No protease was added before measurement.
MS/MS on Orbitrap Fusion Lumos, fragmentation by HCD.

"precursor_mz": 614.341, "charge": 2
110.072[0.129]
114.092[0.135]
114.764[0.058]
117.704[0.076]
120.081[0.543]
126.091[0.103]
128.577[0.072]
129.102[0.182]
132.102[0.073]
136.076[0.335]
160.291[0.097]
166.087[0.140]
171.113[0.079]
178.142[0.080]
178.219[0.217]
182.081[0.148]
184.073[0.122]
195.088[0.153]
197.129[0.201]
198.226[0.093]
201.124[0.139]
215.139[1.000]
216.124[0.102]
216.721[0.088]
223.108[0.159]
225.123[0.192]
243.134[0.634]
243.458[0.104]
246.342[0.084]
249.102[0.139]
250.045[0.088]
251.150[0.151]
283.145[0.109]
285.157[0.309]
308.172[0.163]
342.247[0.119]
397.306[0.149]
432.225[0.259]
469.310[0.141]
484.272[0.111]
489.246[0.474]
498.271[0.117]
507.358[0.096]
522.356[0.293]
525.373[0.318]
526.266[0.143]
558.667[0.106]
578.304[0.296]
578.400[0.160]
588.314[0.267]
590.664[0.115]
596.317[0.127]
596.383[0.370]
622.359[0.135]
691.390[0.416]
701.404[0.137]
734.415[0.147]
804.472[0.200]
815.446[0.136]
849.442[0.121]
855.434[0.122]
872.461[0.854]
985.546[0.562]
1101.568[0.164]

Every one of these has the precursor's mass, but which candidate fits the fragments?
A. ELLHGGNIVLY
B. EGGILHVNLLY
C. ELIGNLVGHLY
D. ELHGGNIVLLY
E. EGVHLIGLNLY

C, namely ELIGNLVGHLY. Matched b and y ions by option: 4 for A, 1 for B, 9 for C, 3 for D and 1 for E.

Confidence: secure, 99%
Matched peaks: 110.072 immonium H, 136.076 immonium Y, 171.113 int. IG, 182.081 y1, 195.088 int. GH, 215.139 a2, 225.123 b2-H2O, 243.134 b2, 251.150 int. HL, 285.157 int. IGN, 308.172 int. GHL, 432.225 y3, 489.246 y4, 588.314 y5, 622.359 b6-H2O, 701.404 y6, 815.446 y7, 855.434 y8-NH3, 872.461 y8, 985.546 y9